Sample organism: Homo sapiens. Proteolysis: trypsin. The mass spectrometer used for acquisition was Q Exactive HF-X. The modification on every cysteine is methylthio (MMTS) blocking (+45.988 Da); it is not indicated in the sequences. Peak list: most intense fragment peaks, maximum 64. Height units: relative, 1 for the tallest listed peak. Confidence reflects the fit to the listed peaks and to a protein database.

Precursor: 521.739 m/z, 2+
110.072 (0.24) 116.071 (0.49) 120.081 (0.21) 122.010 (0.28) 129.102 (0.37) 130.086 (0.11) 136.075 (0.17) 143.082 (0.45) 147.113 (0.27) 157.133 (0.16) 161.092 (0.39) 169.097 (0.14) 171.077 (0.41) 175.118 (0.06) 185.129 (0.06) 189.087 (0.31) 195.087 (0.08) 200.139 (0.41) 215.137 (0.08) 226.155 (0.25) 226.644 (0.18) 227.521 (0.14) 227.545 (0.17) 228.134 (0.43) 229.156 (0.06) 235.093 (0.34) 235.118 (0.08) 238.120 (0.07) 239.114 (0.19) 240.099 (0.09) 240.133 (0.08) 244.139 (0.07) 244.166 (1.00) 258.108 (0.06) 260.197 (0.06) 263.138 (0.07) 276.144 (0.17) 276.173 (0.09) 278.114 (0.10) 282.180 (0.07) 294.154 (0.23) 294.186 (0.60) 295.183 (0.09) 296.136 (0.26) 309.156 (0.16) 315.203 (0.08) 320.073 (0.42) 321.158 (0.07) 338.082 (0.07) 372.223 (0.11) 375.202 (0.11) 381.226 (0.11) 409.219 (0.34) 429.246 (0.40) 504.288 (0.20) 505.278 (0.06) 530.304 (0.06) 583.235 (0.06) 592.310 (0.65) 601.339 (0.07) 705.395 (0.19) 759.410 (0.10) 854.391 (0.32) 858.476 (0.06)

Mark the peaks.
y1-18 129.102
y1-17 130.086
immonium Y 136.075
y1 147.113
a2 161.092
b2-18 171.077
b2 189.087
y2-18 226.155
y2 244.166
int. YGG 278.114
y3 315.203
b3-18 320.073
b3 338.082
y4 372.223
y5 429.246
y6 592.310
y7 705.395
y8 854.391

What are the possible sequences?
STCIYGGAPK (99%)

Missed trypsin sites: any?
The peptide contains none.

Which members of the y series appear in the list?
y1, y2, y3, y4, y5, y6, y7 and y8.